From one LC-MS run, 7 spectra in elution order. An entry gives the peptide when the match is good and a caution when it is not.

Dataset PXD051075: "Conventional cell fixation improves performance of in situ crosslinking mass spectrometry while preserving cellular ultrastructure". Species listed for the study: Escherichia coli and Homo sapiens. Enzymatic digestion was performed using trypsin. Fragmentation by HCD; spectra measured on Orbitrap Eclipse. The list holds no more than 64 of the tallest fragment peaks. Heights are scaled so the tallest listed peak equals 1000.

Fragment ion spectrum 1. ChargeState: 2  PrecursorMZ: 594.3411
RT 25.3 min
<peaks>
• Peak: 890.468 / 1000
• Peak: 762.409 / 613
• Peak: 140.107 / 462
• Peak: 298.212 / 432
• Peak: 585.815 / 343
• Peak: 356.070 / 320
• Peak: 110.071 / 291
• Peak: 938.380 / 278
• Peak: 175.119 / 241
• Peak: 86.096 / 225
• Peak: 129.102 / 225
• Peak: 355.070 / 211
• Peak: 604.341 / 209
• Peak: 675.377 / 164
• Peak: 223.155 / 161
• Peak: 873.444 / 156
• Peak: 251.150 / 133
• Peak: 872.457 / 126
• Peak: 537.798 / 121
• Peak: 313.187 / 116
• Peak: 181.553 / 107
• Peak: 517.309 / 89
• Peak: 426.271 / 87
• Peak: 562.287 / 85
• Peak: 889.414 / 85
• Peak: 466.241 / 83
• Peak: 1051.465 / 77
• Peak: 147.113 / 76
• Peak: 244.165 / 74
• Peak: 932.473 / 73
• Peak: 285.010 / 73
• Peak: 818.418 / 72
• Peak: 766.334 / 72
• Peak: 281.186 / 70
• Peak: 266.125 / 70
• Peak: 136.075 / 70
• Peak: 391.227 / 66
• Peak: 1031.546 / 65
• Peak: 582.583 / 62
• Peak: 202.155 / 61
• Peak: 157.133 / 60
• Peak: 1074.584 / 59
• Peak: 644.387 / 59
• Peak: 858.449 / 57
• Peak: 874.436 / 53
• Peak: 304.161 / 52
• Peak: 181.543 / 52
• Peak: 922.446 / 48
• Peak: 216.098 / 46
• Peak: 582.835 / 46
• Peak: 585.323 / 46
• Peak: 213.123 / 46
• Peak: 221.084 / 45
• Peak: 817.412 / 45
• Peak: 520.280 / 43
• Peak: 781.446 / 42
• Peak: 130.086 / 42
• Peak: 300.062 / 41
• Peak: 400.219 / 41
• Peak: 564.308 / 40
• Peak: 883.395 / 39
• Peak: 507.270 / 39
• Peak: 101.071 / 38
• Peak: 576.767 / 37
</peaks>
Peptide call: IK(+56.03)QSASGTK(+56.03)R
ID confidence: 90%
Fragment annotation: y1 +R = 175.119 | y4 +GTK(+56.03) = 517.309 | y5 +S = 604.341 | y6 +A = 675.377 | y7 +S = 762.409 | y8 +Q = 890.468 | y9 +K(+56.03) = 1074.584 | y9++ = 537.798 | b2 +IK(+56.03) = 298.212 | b3 +Q = 426.271 | y8-H2O = 872.457 | y8-NH3 = 873.444 | b2-NH3 = 281.186 | int QS = 216.098 | int K(+56.03)Q = 313.187 | int K(+56.03)QS = 400.219 | imm. L/I = 86.096 | imm. Q = 101.071

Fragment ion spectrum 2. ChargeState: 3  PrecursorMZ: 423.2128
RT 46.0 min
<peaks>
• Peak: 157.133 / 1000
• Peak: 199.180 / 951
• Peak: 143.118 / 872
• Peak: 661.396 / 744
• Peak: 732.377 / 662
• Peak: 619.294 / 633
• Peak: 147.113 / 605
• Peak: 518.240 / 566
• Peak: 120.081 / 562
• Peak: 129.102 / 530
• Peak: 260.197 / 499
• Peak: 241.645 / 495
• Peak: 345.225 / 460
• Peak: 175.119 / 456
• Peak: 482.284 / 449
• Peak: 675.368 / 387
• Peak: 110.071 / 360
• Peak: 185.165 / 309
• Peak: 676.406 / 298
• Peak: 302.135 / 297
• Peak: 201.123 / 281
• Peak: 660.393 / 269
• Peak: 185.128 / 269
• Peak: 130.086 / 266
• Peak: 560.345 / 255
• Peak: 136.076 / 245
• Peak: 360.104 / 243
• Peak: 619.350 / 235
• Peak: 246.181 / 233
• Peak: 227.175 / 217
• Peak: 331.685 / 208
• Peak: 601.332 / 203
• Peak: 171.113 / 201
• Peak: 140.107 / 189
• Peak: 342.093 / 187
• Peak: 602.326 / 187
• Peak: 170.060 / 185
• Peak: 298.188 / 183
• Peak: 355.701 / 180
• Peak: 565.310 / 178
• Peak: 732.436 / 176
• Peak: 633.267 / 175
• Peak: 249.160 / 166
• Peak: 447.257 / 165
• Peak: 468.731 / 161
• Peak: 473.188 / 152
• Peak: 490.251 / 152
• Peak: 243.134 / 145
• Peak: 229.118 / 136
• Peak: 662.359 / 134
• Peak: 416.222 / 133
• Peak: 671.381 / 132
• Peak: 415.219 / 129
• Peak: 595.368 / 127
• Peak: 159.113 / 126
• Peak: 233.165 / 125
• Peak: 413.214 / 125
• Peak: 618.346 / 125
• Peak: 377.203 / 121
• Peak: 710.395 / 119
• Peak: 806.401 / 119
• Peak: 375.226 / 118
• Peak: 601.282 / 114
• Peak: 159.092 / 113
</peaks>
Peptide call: ASTKM(+15.99)LEDDLK as its M+1 isotope
ID confidence: 90%
Fragment annotation: y1 +K = 147.113 | y2 +L = 260.197 | y3 +D = 375.226 | y4 +D = 490.251 | y5 +E = 619.294 | y6 +L = 732.377 | y1-H2O = 129.102 | y1-NH3 = 130.086 | y5-H2O = 601.282

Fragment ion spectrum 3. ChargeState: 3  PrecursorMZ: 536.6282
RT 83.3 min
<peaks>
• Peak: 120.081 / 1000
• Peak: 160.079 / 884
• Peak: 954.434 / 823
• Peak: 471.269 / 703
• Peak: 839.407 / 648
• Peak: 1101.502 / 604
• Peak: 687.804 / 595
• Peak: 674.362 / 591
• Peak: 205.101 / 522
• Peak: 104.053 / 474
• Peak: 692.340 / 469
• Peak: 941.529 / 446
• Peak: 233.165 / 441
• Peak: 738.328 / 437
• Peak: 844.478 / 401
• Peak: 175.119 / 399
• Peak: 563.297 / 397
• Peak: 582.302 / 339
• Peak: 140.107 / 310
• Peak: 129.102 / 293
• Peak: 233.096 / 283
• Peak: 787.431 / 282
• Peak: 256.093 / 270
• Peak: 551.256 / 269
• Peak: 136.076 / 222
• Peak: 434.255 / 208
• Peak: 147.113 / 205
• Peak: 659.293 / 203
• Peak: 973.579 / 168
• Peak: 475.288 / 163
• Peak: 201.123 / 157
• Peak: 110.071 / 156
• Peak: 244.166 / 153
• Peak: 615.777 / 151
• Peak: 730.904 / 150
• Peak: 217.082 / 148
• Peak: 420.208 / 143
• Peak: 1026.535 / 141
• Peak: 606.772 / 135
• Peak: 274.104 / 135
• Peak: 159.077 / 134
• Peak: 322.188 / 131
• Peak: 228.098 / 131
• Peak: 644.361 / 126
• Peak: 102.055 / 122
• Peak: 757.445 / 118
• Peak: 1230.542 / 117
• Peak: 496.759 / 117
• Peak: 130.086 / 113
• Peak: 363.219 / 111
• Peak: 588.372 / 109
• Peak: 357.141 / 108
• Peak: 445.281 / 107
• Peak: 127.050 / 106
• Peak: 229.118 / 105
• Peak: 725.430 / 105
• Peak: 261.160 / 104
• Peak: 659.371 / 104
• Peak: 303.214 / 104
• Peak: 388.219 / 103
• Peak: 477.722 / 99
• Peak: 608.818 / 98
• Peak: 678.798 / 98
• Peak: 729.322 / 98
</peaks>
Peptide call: FLK(+56.03)HWDHLTQVK
ID confidence: 90%
Fragment annotation: y1 +K = 147.113 | y4 +TQV = 475.288 | y5 +L = 588.372 | y6 +H = 725.430 | y6++ = 363.219 | y8 +WD = 1026.535 | y9++ +H = 582.302 | y10++ +K(+56.03) = 674.362 | y11++ +L = 730.904 | b2 +FL = 261.160 | b3 +K(+56.03) = 445.281 | y1-H2O = 129.102 | y1-NH3 = 130.086 | b9-H2O++ = 608.818 | a2 = 233.165 | imm. H = 110.071 | imm. F = 120.081

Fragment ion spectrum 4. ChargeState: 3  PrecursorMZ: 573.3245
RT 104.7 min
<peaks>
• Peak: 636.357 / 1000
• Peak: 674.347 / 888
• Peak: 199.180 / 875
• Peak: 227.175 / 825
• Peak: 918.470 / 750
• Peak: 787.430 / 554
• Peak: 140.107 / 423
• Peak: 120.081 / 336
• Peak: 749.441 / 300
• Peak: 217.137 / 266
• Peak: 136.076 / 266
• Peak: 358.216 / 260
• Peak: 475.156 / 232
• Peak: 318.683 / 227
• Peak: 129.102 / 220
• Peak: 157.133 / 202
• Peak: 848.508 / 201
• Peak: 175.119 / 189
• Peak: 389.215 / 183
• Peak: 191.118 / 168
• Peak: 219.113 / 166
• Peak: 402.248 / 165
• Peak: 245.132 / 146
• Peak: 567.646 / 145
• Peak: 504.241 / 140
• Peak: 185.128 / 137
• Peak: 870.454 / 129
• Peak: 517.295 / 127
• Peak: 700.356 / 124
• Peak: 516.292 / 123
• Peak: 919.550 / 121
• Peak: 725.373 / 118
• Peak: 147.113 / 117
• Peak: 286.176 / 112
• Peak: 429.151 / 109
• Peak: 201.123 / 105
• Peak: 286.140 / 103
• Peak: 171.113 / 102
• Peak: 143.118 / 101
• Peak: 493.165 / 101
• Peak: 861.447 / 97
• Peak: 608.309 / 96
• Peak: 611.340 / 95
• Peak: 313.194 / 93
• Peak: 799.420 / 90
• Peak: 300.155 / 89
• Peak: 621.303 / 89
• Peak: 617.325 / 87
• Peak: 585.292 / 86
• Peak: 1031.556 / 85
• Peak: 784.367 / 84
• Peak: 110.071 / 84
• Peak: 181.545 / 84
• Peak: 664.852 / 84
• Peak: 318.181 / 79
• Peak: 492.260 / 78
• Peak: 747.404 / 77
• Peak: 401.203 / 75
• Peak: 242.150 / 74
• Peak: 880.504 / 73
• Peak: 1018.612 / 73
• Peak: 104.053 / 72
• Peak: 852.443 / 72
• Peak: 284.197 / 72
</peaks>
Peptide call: TK(+56.03)DGLEVAVLPHNIR
ID confidence: 65%
Fragment annotation: y1 +R = 175.119 | y3 +NI = 402.248 | y5 +PH = 636.357 | y5++ = 318.683 | y6 +L = 749.441 | y7 +V = 848.508 | y8 +A = 919.550 | y9 +V = 1018.612 | b2 +TK(+56.03) = 286.176 | b3 +D = 401.203 | b6 +GLE = 700.356 | b7 +V = 799.420 | b8 +A = 870.454 | b8-H2O = 852.443 | parent-NH3+++ = 567.646 | int AVL = 284.197 | int DGL = 286.140 | int GLE = 300.155 | imm. H = 110.071

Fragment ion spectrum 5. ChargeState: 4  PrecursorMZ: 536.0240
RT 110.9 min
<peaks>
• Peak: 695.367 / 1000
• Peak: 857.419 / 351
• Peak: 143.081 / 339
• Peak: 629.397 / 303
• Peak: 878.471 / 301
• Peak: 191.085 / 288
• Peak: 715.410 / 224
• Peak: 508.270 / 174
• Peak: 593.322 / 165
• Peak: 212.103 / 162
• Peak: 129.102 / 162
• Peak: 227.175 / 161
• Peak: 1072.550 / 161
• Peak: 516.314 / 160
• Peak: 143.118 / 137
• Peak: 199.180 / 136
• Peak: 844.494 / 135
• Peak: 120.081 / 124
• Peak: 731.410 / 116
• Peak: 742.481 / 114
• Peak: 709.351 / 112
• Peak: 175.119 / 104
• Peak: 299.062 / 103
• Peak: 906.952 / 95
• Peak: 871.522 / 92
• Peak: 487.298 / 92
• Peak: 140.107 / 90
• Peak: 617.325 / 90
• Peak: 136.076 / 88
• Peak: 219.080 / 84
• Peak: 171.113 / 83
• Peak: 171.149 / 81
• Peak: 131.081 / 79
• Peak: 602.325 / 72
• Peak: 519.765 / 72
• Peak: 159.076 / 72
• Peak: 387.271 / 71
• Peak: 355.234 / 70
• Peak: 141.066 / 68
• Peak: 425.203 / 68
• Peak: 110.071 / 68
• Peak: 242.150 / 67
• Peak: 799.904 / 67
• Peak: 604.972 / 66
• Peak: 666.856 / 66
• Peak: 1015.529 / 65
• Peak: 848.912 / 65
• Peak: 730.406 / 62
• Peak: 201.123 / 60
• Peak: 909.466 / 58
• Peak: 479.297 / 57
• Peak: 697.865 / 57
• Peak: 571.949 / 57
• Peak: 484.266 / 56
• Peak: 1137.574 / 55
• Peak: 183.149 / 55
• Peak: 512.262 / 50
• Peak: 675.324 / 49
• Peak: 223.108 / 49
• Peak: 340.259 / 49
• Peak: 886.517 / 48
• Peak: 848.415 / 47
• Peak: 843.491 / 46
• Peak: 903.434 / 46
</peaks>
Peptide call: GTAVVN(+0.98)GEFKDLSLDDFKGK
ID confidence: 90%
Fragment annotation: y4 = 479.297 | y6 +DD = 709.351 | y8 +SL = 909.466 | y10 +DL = 1137.574 | y14++ = 799.904 | y15++ +N(+0.98) = 857.419 | y15+++ = 571.949 | y16++ +V = 906.952 | y16+++ = 604.972 | b2 +GT = 159.076 | y1-H2O = 129.102 | y12-H2O++ = 697.865 | y15-H2O++ = 848.415 | y15-NH3++ = 848.912 | b2-H2O = 141.066 | b3-H2O = 212.103 | a2 = 131.081 | imm. F = 120.081

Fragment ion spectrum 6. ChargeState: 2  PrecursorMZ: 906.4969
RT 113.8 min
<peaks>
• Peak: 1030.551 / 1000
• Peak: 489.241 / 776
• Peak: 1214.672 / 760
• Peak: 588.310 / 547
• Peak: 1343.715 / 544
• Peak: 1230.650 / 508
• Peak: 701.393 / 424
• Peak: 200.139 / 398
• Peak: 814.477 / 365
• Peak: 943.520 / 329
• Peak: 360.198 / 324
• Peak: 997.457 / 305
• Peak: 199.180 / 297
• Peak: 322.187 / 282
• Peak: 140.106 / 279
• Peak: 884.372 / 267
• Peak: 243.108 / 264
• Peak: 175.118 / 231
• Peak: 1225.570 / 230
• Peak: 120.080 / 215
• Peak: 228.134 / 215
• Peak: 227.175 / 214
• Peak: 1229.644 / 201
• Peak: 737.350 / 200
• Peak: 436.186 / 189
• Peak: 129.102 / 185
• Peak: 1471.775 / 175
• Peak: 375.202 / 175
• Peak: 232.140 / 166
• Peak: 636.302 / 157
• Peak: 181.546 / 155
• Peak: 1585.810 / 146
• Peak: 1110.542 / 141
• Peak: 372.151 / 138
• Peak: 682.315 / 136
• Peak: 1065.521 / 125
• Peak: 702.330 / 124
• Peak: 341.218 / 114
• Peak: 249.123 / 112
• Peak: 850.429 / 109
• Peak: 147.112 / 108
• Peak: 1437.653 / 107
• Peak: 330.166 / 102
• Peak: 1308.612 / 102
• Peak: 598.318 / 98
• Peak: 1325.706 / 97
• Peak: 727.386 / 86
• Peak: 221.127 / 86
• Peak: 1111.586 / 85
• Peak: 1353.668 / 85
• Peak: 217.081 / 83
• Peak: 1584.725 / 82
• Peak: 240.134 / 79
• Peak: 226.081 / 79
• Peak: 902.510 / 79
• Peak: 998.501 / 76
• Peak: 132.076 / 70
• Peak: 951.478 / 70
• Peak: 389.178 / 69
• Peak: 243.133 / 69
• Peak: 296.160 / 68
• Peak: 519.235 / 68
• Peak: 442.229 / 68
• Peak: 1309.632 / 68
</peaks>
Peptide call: LLNQEK(+56.03)SELLVEQGR
ID confidence: 90%
Fragment annotation: y1 +R = 175.118 | y2 +G = 232.140 | y3 +Q = 360.198 | y4 +E = 489.241 | y5 +V = 588.310 | y6 +L = 701.393 | y7 +L = 814.477 | y8 +E = 943.520 | y9 +S = 1030.551 | y10 +K(+56.03) = 1214.672 | y11 +E = 1343.715 | y12 +Q = 1471.775 | y13 +N = 1585.810 | b2 +LL = 227.175 | b3 +N = 341.218 | b5 +QE = 598.318 | y11-H2O = 1325.706 | y12-H2O++ = 727.386 | a2 = 199.180 | int LN-CO = 200.139 | int SE = 217.081 | int LN = 228.134 | int NQ = 243.108 | int EL = 243.133 | int SEL = 330.166 | int NQE = 372.151 | int QEK(+56.03) = 442.229

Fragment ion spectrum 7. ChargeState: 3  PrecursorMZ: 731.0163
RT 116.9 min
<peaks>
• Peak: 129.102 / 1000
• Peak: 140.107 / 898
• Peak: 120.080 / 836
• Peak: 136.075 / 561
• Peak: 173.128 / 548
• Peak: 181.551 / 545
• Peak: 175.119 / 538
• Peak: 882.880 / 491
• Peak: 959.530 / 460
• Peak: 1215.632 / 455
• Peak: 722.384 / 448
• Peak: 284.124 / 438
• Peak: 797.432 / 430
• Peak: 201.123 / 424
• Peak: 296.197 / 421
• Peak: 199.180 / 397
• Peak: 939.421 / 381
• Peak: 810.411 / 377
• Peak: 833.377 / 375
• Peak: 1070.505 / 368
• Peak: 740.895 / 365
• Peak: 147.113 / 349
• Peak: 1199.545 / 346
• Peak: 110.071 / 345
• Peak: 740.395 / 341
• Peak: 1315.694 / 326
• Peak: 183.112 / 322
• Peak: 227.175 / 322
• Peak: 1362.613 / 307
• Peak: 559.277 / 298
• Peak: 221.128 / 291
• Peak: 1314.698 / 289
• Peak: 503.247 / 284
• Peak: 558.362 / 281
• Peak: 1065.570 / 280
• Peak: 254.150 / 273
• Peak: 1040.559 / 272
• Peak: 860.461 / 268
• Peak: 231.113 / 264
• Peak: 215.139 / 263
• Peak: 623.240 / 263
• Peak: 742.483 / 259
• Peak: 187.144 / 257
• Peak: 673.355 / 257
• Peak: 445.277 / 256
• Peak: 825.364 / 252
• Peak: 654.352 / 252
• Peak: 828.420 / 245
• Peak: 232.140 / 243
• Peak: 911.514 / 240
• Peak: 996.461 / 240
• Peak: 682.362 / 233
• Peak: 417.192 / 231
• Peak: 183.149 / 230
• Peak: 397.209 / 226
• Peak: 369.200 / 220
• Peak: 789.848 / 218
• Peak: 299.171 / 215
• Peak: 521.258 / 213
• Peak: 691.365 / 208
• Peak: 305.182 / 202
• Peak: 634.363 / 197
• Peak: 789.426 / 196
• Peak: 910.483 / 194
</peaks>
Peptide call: VTLLDASEYEC(+57.02)EVEK(+56.03)HGR
ID confidence: 90%
Fragment annotation: y1 +R = 175.119 | y2 +G = 232.140 | y3 +H = 369.200 | y5 +EK(+56.03) = 682.362 | y7 +EV = 910.483 | y8 +C(+57.02) = 1070.505 | y9 +E = 1199.545 | y10 +Y = 1362.613 | y12++ +SE = 789.848 | y13++ +A = 825.364 | y14++ +D = 882.880 | y15++ +L = 939.421 | b2 +VT = 201.123 | b2-H2O = 183.112 | b3-H2O = 296.197 | a2 = 173.128 | imm. H = 110.071 | imm. Y = 136.075